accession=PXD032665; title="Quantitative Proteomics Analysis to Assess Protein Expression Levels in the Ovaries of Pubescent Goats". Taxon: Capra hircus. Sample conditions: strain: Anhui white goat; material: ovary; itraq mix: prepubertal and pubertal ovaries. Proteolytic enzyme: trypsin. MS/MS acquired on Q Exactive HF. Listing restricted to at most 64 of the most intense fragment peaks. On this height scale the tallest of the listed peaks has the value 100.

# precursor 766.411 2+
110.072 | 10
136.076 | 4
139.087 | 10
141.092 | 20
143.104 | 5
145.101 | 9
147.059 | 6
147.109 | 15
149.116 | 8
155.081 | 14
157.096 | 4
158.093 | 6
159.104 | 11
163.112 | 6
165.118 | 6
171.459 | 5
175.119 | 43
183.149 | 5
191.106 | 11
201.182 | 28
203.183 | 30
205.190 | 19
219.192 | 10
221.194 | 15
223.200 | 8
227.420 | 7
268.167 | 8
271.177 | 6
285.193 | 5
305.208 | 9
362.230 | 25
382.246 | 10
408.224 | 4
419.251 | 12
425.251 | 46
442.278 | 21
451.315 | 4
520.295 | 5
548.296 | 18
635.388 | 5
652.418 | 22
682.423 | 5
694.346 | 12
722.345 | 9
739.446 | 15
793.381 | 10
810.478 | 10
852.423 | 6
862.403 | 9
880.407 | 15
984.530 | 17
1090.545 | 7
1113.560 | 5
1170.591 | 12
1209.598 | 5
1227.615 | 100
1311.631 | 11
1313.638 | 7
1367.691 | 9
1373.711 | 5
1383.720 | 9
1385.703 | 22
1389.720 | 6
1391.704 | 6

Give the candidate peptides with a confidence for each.
  [iTRAQ8plex]-GGEC[Propionamide]ASPLPGLR - 90%

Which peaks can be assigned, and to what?
- 158.093: y1-NH3
- 175.119: y1
- 268.167: LPG internal
- 271.177: y2-NH3
- 362.230: b1
- 419.251: b2
- 425.251: y4-NH3
- 442.278: y4
- 520.295: a3
- 548.296: b3
- 635.388: y6-NH3
- 652.418: y6
- 694.346: a4
- 722.345: b4
- 739.446: y7
- 793.381: b5
- 810.478: y8
- 862.403: b6-H2O
- 880.407: b6
- 984.530: y9
- 1090.545: b8
- 1113.560: y10
- 1170.591: y11

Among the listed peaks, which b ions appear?
b1, b2, b3, b4, b5, b6 and b8.

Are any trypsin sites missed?
Missed cleavages: none.